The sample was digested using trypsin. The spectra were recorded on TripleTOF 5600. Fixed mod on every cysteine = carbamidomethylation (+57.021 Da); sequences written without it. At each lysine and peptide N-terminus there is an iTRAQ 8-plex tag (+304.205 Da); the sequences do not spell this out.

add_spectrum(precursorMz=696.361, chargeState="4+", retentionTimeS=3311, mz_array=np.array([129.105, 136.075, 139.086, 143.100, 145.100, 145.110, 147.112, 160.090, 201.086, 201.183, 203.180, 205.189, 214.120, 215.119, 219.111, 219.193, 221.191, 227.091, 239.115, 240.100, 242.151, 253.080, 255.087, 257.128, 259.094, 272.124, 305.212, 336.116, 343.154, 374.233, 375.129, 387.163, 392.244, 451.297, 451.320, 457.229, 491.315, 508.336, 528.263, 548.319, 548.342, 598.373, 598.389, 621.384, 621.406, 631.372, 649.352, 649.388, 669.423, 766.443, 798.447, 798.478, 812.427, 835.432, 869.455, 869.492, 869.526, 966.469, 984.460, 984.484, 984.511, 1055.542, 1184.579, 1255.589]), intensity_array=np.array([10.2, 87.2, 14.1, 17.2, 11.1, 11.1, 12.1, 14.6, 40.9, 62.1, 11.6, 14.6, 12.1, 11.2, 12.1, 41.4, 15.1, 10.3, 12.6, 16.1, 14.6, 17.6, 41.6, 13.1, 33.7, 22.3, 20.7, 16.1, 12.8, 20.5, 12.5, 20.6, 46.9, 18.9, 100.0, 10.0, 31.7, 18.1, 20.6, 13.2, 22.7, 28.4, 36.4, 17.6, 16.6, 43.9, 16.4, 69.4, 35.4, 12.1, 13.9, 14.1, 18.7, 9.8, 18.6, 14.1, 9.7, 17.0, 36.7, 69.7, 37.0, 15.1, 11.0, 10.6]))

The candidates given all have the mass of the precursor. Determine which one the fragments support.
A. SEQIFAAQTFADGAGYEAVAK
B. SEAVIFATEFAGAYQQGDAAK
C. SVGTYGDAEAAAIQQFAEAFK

C, peptide SVGTYGDAEAAAIQQFAEAFK. b and y ions that find a matching peak: 3 for A, 2 for B and 14 for C.

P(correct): 99%
Ions assigned: 451.320 y1; 136.075 immonium Y; 984.484 b7; 649.388 b4; 392.244 b1; 631.372 b4-H2O; 201.086 internal AE; 598.389 y2; 669.423 y3; 491.315 b2; 548.342 b3; 272.124 internal AEA; 305.212 tag ion; 869.455 b6; 966.469 b7-H2O; 1055.542 b8; 242.151 internal IQ; 798.478 y4; 869.492 y5; 257.128 internal QQ; 214.120 internal AAA; 1184.579 b9; 1255.589 b10